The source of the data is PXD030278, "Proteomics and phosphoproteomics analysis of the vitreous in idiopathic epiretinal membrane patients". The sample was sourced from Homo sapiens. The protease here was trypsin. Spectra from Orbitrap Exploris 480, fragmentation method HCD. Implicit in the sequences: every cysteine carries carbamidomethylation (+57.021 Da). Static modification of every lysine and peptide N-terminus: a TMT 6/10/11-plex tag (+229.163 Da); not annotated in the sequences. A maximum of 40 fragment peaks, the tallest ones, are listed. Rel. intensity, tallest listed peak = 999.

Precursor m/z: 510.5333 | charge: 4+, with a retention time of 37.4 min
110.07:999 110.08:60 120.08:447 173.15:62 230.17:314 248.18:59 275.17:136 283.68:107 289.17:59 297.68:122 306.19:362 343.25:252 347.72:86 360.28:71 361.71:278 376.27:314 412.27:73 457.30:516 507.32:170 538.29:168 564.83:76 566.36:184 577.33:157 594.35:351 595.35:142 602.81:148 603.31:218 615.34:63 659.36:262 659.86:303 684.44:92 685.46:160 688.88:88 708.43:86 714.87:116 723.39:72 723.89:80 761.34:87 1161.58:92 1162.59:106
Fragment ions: 110.07 -> immonium H, 457.30 -> b2+, 120.08 -> immonium F, 594.35 -> b3+, 230.17 -> intact tag, 376.27 -> y1+, 659.86 -> y9++ M+1, 361.71 -> b4++, 659.36 -> y9++, 343.25 -> b1+, 603.31 -> y8++ M+1, 566.36 -> a3+, 507.32 -> y2+, 577.33 -> b3-NH3+, 602.81 -> y8++, 297.68 -> b3++, 714.87 -> y10-NH3++, 723.89 -> y10++ M+1, 723.39 -> y10++, 289.17 -> b3-NH3++
Possible peptides: {"LNHQLEGLTFQMK + a sodium ion in place of a proton (+21.982 Da) (site open)": "very likely, 90%"}
Protein match: Apolipoprotein A-IV (APOA4, P06727); Protein positions: 234-246; Protein's organism: Homo sapiens; Neutral mass: 2038.104 Da